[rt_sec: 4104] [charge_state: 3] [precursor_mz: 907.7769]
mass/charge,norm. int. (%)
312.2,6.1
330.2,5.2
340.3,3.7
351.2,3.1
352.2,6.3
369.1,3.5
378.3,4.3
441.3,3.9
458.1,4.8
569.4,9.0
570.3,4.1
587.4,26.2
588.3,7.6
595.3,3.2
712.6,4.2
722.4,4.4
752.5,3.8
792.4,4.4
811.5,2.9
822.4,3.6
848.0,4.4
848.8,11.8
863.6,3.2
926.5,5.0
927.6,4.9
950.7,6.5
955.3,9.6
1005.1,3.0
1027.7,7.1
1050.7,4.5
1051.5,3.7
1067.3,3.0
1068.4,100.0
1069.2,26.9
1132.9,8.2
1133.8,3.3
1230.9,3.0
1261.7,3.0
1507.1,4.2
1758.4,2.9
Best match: AEEQEPELTSTPNFVVEVTKDGSSK
Confidence in the match: strong
Modified residues: none | Matched intensity: 65% | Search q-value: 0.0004 | Source protein: Complement component 1 Q subcomponent-binding protein, mitochondrial (JEQ12_003153, A0A6P3E7T3) | Position in protein: 153-177 | Protein's organism: Ovis aries | Order not shown by the fragments: A1-E3, P6-E7, S10-T11, P12-V16, E17-V18, T19-D21, G22-K25
What each peak is: y20++ (1068.4), b5 (587.4), y18++ (955.3), b5-H2O (569.4), y21++ (1132.9), b5 iso1 (588.3), b9 (1027.7), y9 (950.7), b3-H2O (312.2), b3 (330.2), b8 (926.5), y7 (722.4), y16++ (848.0), y4 (378.3), y20+++ (712.6), y14 (1507.1), b4-NH3 (441.3)

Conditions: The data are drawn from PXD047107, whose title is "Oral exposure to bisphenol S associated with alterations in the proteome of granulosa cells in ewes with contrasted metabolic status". In terms of species, the sample is from Ovis aries. The peptides come from proteins digested with trypsin. Spectra were acquired on LTQ Orbitrap Velos. Fragment masses are of low resolution, good to about 0.5 m/z.